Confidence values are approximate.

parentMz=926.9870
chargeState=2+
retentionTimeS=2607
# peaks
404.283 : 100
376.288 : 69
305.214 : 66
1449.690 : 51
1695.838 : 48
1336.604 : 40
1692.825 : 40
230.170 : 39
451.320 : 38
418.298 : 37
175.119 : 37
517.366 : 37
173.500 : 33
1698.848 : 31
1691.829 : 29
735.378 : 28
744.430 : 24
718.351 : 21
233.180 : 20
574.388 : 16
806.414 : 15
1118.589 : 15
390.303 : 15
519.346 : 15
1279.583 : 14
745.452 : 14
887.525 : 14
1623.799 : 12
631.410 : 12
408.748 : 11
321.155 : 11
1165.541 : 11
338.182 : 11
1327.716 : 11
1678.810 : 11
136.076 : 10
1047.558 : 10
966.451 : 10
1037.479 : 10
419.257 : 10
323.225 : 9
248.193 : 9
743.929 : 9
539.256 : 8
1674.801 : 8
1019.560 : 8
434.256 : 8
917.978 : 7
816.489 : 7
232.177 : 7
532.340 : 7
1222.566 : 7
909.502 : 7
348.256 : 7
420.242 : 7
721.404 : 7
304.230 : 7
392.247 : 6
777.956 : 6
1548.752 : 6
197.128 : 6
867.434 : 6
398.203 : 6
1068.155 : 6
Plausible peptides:
- [TMTpro]-VLGGGGAAC[Carbamidomethyl]APVSNYR 0.99
Mass error: +0.5 ppm
Explained intensity: 55%
Cleavages seen: 13 of 15
Ions assigned: {"175.12": "y(1)", "338.18": "y(2)", "539.26": "y(4)", "735.38": "y(6)", "806.41": "y(7)", "966.45": "y(8)", "1037.48": "y(9)", "1165.54": "y(11)", "1222.57": "y(12)", "1279.58": "y(13)", "1336.60": "y(14)", "1449.69": "y(15)", "404.28": "b(1)", "517.37": "b(2)", "574.39": "b(3)", "631.41": "b(4)", "745.45": "b(6)", "816.49": "b(7)", "887.53": "b(8)", "1047.56": "b(9)", "1118.59": "b(10)", "321.16": "y(2)-NH3", "718.35": "y(6)-NH3", "376.29": "a(1)", "1019.56": "a(9)", "917.98": "precursor-H2O(2+)", "197.13": "internal PV", "398.20": "internal PVSN", "136.08": "immonium Y", "305.21": "tag ion"}

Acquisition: Sample origin: Rattus norvegicus. Experimental condition: material: whole brain. The peptides come from proteins digested with trypsin. Recorded with HCD fragmentation (instrument: Orbitrap Fusion).